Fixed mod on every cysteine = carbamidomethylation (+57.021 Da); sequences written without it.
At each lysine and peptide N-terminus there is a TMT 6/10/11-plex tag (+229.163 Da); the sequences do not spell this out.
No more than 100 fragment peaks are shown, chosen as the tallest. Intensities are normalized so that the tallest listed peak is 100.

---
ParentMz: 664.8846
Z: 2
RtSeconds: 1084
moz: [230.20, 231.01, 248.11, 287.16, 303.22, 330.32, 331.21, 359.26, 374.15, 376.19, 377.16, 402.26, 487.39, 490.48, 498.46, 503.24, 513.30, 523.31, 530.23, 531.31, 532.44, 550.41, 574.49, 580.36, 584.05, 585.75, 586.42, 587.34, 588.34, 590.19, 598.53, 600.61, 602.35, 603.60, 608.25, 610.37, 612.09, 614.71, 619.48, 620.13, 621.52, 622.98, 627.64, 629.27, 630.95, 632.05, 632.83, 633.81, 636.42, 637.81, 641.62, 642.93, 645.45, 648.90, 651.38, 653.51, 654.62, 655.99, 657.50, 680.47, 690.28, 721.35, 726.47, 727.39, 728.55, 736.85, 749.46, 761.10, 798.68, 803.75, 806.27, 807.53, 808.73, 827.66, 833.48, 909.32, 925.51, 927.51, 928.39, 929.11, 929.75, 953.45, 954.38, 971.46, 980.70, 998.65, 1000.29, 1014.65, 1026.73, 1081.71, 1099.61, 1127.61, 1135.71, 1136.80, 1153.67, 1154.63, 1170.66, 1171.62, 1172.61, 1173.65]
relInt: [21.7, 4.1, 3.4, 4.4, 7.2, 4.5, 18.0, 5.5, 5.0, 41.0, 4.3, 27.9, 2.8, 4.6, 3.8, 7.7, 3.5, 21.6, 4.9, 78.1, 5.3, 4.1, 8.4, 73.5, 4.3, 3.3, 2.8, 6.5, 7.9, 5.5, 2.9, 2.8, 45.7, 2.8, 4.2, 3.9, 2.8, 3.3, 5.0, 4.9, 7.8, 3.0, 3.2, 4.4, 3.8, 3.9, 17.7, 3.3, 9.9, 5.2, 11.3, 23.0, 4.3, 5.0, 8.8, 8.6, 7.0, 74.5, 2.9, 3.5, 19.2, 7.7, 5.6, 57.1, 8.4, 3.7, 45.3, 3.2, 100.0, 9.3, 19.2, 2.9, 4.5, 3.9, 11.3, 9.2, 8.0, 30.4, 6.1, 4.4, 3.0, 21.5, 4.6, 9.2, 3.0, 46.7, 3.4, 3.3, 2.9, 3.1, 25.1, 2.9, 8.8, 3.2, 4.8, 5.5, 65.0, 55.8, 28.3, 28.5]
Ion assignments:
- 376.19: y1 +K
- 523.31: y2 +F
- 580.36: y3 +G
- 727.39: y4 +F
- 798.68: y5 +A
- 927.51: y6 +E
- 998.65: y7 +A
- 331.21: b1 +T
- 402.26: b2 +A
- 531.31: b3 +E
- 602.35: b4 +A
- 749.46: b5 +F
- 806.27: b6 +G
- 953.45: b7 +F
- 359.26: y1-17
- 513.30: b3-18
- 303.22: a1
- 374.15: a2
- 503.24: a3
- 925.51: a7
- 655.99: precursor-18^2
- 377.16: y1 iso1
- 532.44: b3 iso1
- 728.55: y4 iso1
- 928.39: y6 iso1
- 954.38: b7 iso1
Match: TAEAFGFK
Probability correct: 99%
Monoisotopic mass: 1327.7542 Da
Precursor mass error: +0.3 ppm
Bonds covered: 7 of 7
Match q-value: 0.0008
Protein's organism: Homo sapiens
Order not shown by the fragments: none

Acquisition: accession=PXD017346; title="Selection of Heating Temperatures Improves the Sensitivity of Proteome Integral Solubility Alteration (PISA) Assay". The sample is from Homo sapiens. The sample: material: cell line lysate. Proteolysis was carried out with trypsin. Precursors were fragmented using CID; instrument: Orbitrap Fusion. Fragments were measured at unit resolution, so match them within 0.5 m/z.